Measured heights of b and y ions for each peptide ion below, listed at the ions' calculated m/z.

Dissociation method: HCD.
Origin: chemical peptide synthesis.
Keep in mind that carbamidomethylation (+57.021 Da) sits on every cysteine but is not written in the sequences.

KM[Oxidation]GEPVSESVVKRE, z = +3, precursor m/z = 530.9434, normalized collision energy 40
148.060	11	y1
231.604	3	b4++
266.166	4	y4++
276.138	5	b2
280.131	14	b5++
304.162	18	y2
315.700	7	y5++
329.665	2	b6++
333.159	2	b3
359.216	20	y6++
373.181	6	b7++
423.738	4	y7++
432.257	44	y3
462.202	84	b4
467.254	14	y8++
481.218	3	b9++
516.788	3	y9++
531.325	100	y4
559.254	32	b5
565.314	25	y10++
630.393	37	y5
658.323	30	b6
717.425	90	y6
745.355	8	b7
846.468	30	y7
874.398	5	b8
933.500	75	y8
961.430	4	b9
1032.568	8	y9
1129.621	14	y10

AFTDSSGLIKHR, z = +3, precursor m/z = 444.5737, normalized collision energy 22
175.119	1	y1
219.113	12	b2
277.182	1	y4++
312.178	2	y2
320.160	2	b3
362.235	1	y6++
405.751	1	y7++
440.273	2	y3
449.267	9	y8++
506.780	14	y9++
553.357	1	y4
557.304	100	y10++
630.838	6	y11++
666.441	1	y5
723.462	1	y6
810.494	1	y7
897.526	1	y8

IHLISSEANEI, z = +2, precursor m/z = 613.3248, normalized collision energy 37
132.102	14	y1
251.150	80	b2
261.145	2	y2
364.234	100	b3
477.318	23	b4
564.350	10	b5
651.382	7	b6
780.425	18	b7
851.462	17	b8
965.505	7	b9
1094.548	2	b10

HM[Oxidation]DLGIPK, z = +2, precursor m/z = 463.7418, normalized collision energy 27
147.113	7	y1
244.166	100	y2
285.102	7	b2
285.621	1	b5++
342.163	1	b6++
357.250	1	y3
390.689	1	b7++
400.129	6	b3
414.271	1	y4
513.213	3	b4
527.355	6	y5
570.234	17	b5
642.382	6	y6
683.318	59	b6
789.417	8	y7

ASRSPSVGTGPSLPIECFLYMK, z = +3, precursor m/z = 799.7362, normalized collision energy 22
147.113	4	y1
159.076	1	b2
278.153	6	y2
315.178	1	b3
371.696	1	b8++
402.210	2	b4
422.220	3	b9++
441.217	10	y3
450.730	10	b10++
499.257	6	b11++
499.262	6	b5
542.773	20	b12++
554.301	2	y4
599.315	44	b13++
600.793	79	y9++
647.841	4	b14++
657.335	8	y10++
685.363	11	b7
701.369	2	y5
704.383	4	b15++
742.384	6	b8
749.378	20	y12++
768.904	4	b16++
777.888	10	y13++
828.412	2	y14++
843.432	13	b9
856.923	3	y15++
861.400	5	y6
900.453	21	b10
906.457	1	y16++
922.454	2	b18++
978.996	3	b19++
990.442	7	y7
1060.528	2	b20++
1084.538	5	b12
1103.526	4	y8
1197.622	24	b13
1200.579	100	y9
1313.663	3	y10
1400.695	2	y11
1497.748	4	y12
1554.770	1	y13

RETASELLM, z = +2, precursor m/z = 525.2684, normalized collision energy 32
150.058	31	y1
263.142	17	y2
273.138	1	b5++
286.151	1	b2
337.659	1	b6++
387.199	1	b3
394.201	1	b7++
458.236	3	b4
545.268	4	b5
674.310	89	b6
787.394	100	b7
900.479	29	b8

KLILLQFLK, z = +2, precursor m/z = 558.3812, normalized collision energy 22
147.113	26	y1
242.186	36	b2
260.197	9	y2
355.270	27	b3
407.265	8	y3
428.786	4	b7++
437.792	2	y7++
468.354	17	b4
535.324	22	y4
581.438	17	b5
648.408	31	y5
709.497	8	b6
761.492	51	y6
856.565	11	b7
874.576	98	y7
969.650	26	b8
987.660	100	y8

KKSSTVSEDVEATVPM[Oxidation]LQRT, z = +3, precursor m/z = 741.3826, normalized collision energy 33
120.066	9	y1
129.102	70	b2++
257.197	3	b2
276.167	8	y2
381.202	45	y6++
404.225	8	y3
430.737	3	y7++
481.743	18	b9++
517.309	10	y4
531.277	5	b10++
595.799	11	b11++
631.377	6	b6
664.345	7	y5
681.841	8	b13++
718.409	2	b7
731.375	3	b14++
761.397	100	y6
847.452	5	b8
860.466	10	y7
961.514	10	y8
962.479	19	b9
1032.551	8	y9
1061.547	11	b10
1161.593	6	y10
1190.590	6	b11
1261.627	3	b12

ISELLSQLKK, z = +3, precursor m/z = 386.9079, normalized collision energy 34
147.113	35	y1
201.123	21	b2
275.208	40	y2
302.195	2	y5++
330.166	47	b3
358.737	9	y6++
388.292	24	y3
415.279	14	y7++
443.250	8	b4
479.800	4	y8++
516.350	11	y4
523.316	10	y9++
603.382	100	y5
716.466	79	y6
829.551	54	y7

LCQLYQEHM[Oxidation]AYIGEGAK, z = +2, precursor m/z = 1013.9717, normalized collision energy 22
274.122	16	b2
275.171	64	y3
402.181	33	b3
461.235	100	y5
515.265	39	b4
574.320	45	y6
678.328	25	b5
737.383	31	y7
783.858	18	b12++
806.387	24	b6
813.385	36	y14++
877.414	78	y15++
935.429	26	b7
940.919	33	b16++
955.455	39	y9
957.430	42	y16++
1072.488	33	b8
1092.514	73	y10
1219.523	22	b9
1221.557	59	y11
1290.561	33	b10
1349.615	65	y12
1453.624	35	b11
1512.679	53	y13
1566.708	64	b12
1752.772	26	b14